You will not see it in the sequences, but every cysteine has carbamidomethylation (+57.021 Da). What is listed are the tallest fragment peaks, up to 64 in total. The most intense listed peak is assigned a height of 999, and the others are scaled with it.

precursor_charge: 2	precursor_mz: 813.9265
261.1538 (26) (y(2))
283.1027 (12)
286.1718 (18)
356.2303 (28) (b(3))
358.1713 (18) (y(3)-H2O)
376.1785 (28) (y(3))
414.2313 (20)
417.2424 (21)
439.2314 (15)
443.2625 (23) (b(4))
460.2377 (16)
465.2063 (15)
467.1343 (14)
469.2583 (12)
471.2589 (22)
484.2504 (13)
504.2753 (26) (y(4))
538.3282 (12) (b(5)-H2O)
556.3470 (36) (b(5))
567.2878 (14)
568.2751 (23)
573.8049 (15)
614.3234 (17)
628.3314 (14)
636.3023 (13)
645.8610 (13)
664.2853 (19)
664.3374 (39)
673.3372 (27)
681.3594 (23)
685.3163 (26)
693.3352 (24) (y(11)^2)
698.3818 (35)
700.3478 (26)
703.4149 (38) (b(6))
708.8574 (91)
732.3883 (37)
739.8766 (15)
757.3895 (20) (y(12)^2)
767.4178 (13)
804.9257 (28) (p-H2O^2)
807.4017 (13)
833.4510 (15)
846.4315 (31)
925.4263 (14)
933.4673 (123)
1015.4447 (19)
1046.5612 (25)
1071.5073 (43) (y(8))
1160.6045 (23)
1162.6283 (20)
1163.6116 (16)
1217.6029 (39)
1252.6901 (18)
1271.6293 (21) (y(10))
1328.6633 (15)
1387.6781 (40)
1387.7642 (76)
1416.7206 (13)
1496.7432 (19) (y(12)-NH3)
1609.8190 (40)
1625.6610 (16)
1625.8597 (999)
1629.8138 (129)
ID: LKNSLFEYQKN(+0.98)NK (0.65); LKNSLFEYQKNN(+0.98)K (0.15); other (0.20)
Protein match: Fibrinogen alpha chain (FGA, P02671)
Protein positions: 88-100
Protein's organism: Homo sapiens

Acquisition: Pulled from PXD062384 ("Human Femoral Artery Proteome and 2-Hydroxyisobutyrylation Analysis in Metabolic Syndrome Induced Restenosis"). Sample origin: Homo sapiens. Tissue ground in liquid nitrogen, lysed in Triton X-100 buffer with protease inhibitors, acetone precipitated, trypsin digested, reduced and alkylated, desalted on Strata X SPE; Khib peptide enrichment for the modification analysis; timsTOF Pro LC-MS/MS. Proteins were digested with trypsin. Instrument of acquisition: timsTOF Pro. Multiply charged fragments may be listed at their singly charged m/z, since the data were charge-deconvoluted.